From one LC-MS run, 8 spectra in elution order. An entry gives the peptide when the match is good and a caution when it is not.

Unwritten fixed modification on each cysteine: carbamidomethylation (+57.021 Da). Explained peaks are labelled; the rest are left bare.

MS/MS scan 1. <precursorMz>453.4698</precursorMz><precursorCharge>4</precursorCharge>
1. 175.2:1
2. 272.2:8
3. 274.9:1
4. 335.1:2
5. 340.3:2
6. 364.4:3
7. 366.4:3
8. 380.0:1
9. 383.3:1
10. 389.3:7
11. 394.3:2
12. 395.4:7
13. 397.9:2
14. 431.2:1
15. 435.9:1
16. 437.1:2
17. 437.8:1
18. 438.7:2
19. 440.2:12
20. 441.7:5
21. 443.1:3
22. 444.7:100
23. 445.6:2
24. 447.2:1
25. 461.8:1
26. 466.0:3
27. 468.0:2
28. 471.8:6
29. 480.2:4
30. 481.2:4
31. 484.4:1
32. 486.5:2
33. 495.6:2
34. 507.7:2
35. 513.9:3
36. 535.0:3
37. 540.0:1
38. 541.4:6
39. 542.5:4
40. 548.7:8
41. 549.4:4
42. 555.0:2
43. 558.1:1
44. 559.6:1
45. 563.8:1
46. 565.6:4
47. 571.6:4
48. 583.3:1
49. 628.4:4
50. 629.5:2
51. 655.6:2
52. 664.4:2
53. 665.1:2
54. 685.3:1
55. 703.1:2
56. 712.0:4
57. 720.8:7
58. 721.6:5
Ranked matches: no reliable match

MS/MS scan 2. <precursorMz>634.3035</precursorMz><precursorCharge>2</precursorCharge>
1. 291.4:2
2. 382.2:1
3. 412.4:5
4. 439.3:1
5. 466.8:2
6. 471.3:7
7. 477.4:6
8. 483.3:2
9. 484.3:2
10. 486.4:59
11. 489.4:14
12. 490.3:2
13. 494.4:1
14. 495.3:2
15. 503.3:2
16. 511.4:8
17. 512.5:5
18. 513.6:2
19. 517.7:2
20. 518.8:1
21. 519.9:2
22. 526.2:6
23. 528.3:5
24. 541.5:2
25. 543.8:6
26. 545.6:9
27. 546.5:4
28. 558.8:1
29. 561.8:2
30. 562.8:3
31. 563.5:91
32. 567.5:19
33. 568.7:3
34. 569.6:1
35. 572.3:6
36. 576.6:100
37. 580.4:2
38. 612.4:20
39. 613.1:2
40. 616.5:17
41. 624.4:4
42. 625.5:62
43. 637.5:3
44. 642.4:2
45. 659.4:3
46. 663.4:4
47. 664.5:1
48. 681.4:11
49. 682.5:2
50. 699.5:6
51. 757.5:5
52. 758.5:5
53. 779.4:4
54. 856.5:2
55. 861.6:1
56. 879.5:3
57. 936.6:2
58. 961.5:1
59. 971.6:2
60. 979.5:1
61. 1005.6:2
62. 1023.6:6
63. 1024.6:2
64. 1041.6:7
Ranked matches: no confident match

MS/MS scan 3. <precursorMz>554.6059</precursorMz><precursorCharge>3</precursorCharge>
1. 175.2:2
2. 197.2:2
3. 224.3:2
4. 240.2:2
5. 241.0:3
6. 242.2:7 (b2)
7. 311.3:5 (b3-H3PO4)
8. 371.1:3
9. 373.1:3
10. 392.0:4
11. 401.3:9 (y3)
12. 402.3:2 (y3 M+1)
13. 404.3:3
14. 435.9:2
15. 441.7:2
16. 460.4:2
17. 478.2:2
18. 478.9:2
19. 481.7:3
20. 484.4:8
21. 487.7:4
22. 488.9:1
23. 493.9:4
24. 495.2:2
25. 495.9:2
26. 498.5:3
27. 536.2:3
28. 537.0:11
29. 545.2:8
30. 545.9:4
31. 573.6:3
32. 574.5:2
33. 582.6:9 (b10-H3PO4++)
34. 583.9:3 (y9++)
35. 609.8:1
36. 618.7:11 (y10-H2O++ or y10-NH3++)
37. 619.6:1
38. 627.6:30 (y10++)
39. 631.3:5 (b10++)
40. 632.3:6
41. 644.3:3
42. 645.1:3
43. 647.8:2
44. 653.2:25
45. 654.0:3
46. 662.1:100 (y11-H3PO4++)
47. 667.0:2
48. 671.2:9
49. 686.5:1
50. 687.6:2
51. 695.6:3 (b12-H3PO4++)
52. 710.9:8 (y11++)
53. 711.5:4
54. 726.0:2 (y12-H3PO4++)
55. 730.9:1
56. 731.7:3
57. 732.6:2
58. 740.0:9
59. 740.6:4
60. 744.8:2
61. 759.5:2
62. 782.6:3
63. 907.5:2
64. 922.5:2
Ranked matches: {"LKS[Phospho]SNNRHEDLLR": "60%", "LKSS[Phospho]NNRHEDLLR": "40%"}
These differ only in where the modification sits.

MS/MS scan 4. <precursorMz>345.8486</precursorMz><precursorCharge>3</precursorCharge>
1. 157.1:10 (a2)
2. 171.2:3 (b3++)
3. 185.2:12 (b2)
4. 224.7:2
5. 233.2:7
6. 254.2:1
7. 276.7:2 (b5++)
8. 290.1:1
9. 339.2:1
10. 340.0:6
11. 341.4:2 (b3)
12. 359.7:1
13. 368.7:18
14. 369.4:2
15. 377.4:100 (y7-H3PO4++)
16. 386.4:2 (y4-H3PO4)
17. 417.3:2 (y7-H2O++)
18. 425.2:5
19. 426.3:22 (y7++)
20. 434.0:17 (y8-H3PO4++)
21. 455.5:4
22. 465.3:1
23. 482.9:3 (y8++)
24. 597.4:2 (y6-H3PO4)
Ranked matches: {"ALRPNGLS[Phospho]K": "95%"}
Monoisotopic mass: 1034.5274 Da

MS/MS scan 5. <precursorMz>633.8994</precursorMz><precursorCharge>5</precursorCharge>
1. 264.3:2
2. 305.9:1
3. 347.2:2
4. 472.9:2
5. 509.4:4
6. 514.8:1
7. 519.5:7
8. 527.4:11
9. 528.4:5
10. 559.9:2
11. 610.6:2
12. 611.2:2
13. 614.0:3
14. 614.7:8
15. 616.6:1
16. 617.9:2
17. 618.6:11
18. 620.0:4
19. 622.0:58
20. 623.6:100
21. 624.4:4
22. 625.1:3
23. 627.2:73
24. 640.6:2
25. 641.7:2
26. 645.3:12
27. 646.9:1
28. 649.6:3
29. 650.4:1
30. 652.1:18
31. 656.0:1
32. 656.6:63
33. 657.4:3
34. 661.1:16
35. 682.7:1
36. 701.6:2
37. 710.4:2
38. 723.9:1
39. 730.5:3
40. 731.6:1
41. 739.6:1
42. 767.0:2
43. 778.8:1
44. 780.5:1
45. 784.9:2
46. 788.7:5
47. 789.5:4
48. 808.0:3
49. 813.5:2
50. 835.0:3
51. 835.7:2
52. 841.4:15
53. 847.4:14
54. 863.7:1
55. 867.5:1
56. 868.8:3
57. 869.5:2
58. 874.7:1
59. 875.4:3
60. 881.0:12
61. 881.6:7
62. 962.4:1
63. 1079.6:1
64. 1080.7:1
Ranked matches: none found

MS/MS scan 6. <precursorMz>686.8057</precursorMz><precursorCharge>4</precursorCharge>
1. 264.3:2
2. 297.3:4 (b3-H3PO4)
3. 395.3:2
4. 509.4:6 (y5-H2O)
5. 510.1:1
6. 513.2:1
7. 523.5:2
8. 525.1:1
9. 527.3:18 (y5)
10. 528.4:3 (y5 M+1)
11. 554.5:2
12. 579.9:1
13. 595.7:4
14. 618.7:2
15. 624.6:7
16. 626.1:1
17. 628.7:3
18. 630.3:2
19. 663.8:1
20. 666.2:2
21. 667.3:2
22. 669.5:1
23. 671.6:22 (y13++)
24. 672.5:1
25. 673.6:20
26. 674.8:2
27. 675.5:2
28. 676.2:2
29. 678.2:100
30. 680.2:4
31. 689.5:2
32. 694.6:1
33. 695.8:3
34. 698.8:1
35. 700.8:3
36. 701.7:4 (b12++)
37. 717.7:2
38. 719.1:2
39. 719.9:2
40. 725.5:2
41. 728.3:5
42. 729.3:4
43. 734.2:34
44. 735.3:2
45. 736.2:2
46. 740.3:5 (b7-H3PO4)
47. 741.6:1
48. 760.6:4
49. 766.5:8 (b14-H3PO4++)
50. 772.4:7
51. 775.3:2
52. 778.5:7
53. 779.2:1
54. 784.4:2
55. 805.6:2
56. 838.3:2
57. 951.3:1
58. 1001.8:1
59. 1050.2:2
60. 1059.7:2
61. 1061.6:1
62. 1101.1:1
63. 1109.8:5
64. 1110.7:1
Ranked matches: {"S[Phospho]QVQESVSNDTM[Oxidation]VKPDSSTTPTPGR": "55%", "SQVQES[Phospho]VSNDTM[Oxidation]VKPDSSTTPTPGR": "10%", "S[Phospho]QVQESVSNDTMVKP[Oxidation]DSSTTPTPGR": "10%", "SQVQESVSNDTM[Oxidation]VKPDS[Phospho]STTPTPGR": "5%", "anything else": "20%"}
These differ only in where the modification sits.

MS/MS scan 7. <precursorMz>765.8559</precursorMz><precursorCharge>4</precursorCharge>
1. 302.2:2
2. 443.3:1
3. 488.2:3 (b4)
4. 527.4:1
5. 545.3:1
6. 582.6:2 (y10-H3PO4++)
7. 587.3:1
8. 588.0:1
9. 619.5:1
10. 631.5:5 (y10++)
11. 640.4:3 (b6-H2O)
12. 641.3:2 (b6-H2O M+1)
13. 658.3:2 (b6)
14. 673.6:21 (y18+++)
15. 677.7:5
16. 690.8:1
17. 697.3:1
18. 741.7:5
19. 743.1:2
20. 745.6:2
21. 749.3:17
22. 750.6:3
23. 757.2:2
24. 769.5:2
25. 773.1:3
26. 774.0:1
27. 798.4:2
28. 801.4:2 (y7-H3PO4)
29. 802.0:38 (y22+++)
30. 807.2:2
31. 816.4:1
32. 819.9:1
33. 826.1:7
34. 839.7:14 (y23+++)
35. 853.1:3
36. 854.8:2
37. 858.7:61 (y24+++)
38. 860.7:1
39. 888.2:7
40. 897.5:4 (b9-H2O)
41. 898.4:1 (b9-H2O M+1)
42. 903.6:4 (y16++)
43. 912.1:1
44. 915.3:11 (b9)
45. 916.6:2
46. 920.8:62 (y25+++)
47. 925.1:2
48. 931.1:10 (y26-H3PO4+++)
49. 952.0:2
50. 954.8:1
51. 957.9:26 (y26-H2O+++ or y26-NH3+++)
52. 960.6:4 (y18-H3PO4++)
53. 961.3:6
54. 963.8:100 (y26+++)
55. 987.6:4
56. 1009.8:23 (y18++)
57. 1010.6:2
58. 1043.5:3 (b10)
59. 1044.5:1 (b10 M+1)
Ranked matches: {"TAEWGLSAVKPDSGDDGISFKLS[Phospho]SEVER": "45%", "TAEWGLSAVKPDSGDDGIS[Phospho]FKLSSEVER": "30%", "TAEWGLSAVKPDSGDDGISFKLSS[Phospho]EVER": "20%"}
These differ only in where the modification sits.

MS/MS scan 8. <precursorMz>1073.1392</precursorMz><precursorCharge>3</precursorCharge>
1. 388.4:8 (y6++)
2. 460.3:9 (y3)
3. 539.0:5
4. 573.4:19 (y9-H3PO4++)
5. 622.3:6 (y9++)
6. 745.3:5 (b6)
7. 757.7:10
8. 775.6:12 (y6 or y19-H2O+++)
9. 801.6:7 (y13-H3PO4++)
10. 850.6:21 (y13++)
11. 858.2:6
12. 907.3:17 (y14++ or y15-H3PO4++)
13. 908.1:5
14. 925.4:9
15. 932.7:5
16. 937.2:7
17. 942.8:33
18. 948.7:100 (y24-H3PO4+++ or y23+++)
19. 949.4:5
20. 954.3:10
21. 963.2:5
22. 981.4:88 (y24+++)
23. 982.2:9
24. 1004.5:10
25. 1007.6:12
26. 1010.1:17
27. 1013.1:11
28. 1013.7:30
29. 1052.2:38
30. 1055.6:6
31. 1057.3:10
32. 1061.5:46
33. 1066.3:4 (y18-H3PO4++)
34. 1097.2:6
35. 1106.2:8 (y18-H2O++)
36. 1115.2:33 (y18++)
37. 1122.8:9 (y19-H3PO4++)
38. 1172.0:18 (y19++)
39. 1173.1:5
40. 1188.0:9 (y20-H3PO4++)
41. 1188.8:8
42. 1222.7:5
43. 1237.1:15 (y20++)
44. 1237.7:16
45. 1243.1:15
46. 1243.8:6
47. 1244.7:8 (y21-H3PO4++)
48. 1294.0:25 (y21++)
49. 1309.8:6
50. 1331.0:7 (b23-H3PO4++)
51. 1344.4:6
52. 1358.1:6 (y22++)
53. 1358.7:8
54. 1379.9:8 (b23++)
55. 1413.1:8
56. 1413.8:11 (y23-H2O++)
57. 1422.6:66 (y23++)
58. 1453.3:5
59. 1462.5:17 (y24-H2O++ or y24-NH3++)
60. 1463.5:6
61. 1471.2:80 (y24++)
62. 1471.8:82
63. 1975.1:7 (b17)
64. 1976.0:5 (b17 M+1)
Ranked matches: {"M[Oxidation]EPEELMLSTEVIGQRDS[Phospho]WDLSDRER": "90%"}
Monoisotopic mass: 3216.4105 Da

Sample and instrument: Species sampled: Arabidopsis thaliana. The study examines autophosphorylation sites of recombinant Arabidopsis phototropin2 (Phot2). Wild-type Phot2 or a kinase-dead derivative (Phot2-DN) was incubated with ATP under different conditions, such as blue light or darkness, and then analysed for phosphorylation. The sample: material: recombinant phototropin2 protein; genotype: wild type Phot2. Proteolysis: trypsin. Spectra were acquired by CID fragmentation; the instrument was LTQ Orbitrap. The fragment scans are low resolution (about ±0.5 m/z).